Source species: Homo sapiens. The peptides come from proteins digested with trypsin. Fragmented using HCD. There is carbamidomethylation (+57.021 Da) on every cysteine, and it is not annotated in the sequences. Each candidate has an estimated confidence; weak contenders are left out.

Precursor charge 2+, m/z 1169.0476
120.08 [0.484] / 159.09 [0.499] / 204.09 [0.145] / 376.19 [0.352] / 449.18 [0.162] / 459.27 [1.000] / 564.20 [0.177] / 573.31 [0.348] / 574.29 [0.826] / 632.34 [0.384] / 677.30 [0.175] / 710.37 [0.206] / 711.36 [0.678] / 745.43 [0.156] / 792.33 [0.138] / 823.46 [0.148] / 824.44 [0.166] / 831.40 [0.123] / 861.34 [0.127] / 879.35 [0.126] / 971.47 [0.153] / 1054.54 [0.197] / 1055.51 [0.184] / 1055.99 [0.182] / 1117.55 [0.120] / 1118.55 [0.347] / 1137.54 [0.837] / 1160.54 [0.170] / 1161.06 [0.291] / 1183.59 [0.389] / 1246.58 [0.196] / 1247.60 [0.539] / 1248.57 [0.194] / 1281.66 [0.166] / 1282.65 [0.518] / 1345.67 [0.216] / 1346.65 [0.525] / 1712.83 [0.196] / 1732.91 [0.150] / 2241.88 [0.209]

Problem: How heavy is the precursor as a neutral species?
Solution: 2336.081 Da [(m/z − 1.00728) × 2].

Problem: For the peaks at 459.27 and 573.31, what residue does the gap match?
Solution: The residue matching the gap of 114.04 is asparagine (N), residue mass 114.04.

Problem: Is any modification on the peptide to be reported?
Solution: Yes, the peptide carries oxidation on M12.

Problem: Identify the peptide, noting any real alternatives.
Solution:
1. LDFWDDSIVEFM[Oxidation]IHNGNLR | very high

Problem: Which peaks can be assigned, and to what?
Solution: imm(F) = 120.08, imm(W) = 159.09, b3 = 376.19, internal-DFW = 449.18, y4 = 459.27, y5 = 573.31, b5 = 677.30, y6 = 710.37, b6 = 792.33, y7 = 823.46, b7-H2O = 861.34, b7 = 879.35, y9 = 1117.55, prec-NH3++ = 1160.54, y10 = 1246.58, y11 = 1345.67

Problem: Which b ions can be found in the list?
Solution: b3, b5, b6 and b7.

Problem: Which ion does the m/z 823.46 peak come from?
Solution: The peak at m/z 823.46 is assigned to y7, which represents the last 7 residues (IHNGNLR), charge 1+.

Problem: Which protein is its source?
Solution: Arf-GAP with dual PH domain-containing protein 2 (ADAP2, Q9NPF8), residues 66 to 84.

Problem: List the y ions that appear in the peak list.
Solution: y4, y5, y6, y7, y9, y10 and y11.